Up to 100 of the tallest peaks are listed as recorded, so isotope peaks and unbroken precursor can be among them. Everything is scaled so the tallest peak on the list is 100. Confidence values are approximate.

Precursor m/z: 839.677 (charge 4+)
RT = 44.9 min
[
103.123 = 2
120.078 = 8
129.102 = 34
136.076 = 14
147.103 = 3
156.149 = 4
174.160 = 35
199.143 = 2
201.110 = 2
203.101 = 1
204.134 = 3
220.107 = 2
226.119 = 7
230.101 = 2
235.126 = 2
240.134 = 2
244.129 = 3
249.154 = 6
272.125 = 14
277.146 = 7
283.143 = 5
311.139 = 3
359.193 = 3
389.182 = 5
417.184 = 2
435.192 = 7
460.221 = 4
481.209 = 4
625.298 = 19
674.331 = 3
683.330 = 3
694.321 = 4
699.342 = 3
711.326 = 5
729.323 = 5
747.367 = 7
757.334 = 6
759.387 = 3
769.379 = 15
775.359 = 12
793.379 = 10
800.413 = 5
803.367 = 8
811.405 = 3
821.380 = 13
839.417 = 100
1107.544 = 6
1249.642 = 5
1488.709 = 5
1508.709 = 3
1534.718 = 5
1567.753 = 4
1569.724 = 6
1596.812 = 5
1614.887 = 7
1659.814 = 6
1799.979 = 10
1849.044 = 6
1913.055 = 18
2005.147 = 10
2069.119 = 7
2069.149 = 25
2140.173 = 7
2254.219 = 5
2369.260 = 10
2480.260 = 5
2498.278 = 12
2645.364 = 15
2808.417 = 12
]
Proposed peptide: DGVYLYFEDNAGVIVNPKGEM(ox)KGSAITGPVAK
Match probability: 90%
Chemical formula: C150H235N37O48S
Share of listed intensity explained: 36%
Backbone bonds with an ion: 11 of 31
Measured neutral mass: 3354.679 Da
Order taken from the database: D1-V3, G12-V13, V15-K32
Fragment matches:
  129.102 y1-H2O+
  136.076 Imm-Y
  244.129 a3+
  272.125 b3+
  417.184 b4-H2O+
  435.192 b4+
  711.326 b6+
  1249.642 y25++
  1596.812 b31-NH3++
  1799.979 y18+
  1913.055 y19+
  2005.147 y21-CH4SO+
  2069.149 y21+
  2140.173 y22+
  2254.219 y23+
  2369.260 y24+
  2480.260 y25-H2O+
  2498.278 y25+
  2645.364 y26+
  2808.417 y27+

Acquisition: Digestion enzyme: trypsin.